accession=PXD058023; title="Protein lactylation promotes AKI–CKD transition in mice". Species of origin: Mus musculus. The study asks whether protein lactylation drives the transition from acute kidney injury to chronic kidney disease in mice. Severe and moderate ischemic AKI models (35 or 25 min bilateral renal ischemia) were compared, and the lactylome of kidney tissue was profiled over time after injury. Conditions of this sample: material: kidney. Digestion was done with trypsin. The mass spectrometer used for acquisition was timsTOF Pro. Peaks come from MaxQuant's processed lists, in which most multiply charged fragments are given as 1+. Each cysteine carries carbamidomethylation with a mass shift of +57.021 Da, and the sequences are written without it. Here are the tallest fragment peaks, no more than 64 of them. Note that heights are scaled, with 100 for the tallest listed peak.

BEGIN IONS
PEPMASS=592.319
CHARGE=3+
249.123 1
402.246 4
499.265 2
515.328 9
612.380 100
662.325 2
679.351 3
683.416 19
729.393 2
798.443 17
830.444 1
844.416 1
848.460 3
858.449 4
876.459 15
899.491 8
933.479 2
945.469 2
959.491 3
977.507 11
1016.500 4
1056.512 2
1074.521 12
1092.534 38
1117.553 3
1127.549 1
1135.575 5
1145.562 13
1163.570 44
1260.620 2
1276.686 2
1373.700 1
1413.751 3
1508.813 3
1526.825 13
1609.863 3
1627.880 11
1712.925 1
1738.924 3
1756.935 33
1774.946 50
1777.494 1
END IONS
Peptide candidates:
#1 FTLHYK(hib)TDAPLNIR, probability 0.90
Explained intensity: 87%
Cleavages seen: 11 of 13
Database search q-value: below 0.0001
Protein: Heat shock protein 75 kDa, mitochondrial (Trap1, Q9CQN1)
Residues: 329-342
Neutral mass: 1773.935 Da
Residues the ladder does not order: N12-R14
Ions assigned:
* 249.123 = b2
* 402.246 = y3
* 499.265 = b4
* 515.328 = y4
* 612.380 = y5
* 662.325 = b5
* 683.416 = y6
* 798.443 = y7
* 848.460 = a6
* 858.449 = b6-H2O
* 876.459 = b6
* 899.491 = y8
* 959.491 = b7-H2O
* 977.507 = b7
* 1074.521 = b8-H2O
* 1092.534 = b8
* 1135.575 = a9
* 1145.562 = b9-H2O
* 1163.570 = b9
* 1260.620 = b10
* 1276.686 = y10
* 1373.700 = b11
* 1413.751 = y11
* 1508.813 = y12-H2O
* 1526.825 = y12
* 1609.863 = y13-H2O
* 1627.880 = y13
* 1774.946 = parent